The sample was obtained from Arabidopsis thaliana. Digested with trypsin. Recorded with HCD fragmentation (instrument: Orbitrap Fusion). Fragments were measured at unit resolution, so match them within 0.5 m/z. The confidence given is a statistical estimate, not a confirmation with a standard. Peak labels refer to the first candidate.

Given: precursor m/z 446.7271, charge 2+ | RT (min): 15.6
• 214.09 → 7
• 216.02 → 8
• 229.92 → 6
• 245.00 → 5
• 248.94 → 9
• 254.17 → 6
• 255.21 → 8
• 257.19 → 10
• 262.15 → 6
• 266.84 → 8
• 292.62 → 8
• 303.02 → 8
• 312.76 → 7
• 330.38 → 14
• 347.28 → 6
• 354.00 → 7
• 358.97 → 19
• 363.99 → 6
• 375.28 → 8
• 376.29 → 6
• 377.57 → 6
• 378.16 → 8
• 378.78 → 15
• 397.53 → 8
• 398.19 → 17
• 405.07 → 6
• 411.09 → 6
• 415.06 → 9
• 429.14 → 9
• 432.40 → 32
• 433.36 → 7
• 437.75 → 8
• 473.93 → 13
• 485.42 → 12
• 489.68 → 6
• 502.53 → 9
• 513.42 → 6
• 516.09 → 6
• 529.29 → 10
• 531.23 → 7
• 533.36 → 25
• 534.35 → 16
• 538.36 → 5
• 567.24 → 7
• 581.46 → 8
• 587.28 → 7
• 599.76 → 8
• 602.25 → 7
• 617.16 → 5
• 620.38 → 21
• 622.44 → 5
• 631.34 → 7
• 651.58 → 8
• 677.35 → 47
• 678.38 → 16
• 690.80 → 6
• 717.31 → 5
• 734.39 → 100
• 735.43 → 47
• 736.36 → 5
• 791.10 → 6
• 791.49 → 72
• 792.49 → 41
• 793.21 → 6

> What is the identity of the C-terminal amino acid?
The residue is arginine (R).

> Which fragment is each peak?
| m/z | ion |
|---|---|
| 375.28 | y(3) |
| 432.40 | y(4) |
| 533.36 | y(5) |
| 620.38 | y(6) |
| 677.35 | y(7) |
| 734.39 | y(8) |
| 791.49 | y(9) |
| 216.02 | b(3) |
| 257.19 | y(2)-NH3 |
| 330.38 | y(7)-H2O++ |
| 255.21 | b(4)-H2O |
| 437.75 | parent-H2O++ |
| 433.36 | y(4) iso1 |
| 678.38 | y(7) iso1 |
| 735.43 | y(8) iso1 |
| 792.49 | y(9) iso1 |

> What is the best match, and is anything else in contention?
  TGGGSTGTVR (0.99)

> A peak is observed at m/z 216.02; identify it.
The signal at m/z 216.02 corresponds to b(3), namely the first 3 residues (TGG), charge 1+.

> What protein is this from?
Pre-mRNA-splicing factor SLU7-A (SMP1, Q9SHY8), residues 227 to 236 (not unique: other genes encoding it, 3).

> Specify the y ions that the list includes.
y3, y4, y5, y6, y7, y8 and y9.